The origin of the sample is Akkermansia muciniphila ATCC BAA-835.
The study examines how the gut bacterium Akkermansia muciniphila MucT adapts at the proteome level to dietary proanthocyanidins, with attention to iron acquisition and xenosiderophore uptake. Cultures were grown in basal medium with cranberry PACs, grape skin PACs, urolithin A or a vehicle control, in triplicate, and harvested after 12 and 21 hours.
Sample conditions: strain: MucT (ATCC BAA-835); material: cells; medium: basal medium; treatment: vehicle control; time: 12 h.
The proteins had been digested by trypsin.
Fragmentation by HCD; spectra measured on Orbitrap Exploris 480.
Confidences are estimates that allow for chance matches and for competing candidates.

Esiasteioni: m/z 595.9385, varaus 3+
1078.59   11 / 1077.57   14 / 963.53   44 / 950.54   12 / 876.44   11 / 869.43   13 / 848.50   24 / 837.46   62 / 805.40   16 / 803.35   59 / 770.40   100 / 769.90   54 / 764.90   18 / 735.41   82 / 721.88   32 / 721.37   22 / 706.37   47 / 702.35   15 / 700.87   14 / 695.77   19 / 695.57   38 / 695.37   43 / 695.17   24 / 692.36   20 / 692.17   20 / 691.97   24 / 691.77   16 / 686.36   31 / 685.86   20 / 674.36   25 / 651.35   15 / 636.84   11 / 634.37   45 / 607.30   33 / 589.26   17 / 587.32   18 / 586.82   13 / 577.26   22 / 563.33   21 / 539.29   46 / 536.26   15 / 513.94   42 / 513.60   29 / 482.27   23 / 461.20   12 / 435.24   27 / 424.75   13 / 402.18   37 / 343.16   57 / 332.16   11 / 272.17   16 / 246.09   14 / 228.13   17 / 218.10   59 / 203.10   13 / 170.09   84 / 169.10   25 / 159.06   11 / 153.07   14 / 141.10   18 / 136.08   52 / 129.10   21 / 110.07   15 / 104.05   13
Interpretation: NGGHAVAVYNPEDETGR
Reliability: 90%
Not ruled out: none found
Mods: none
Monoisotopic mass: 1784.8078 Da
Explained intensity: 16%
Cleavages seen: 6 of 16
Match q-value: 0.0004
From protein: Haloacid dehalogenase-like hydrolase (Amuc_0680, B2UPY2)
Location: 214-230
Observed mass: 1784.794 Da
Labelled peaks: 803.35 -> y7, 136.08 -> immonium Y, 706.37 -> b8, 402.18 -> y7^2+, 607.30 -> b7, 577.26 -> y5, 110.07 -> immonium H, 536.26 -> b6, 869.43 -> b9
Looks chimeric with: LNDLTAKYPR, charge 2, m/z 595.83; its peaks: 228.13 -> b2, 272.17 -> y2, 343.16 -> b3, 435.24 -> y3, 563.33 -> y4, 634.37 -> y5, 735.41 -> y6, 848.50 -> y7, 963.53 -> y8, 1077.57 -> y9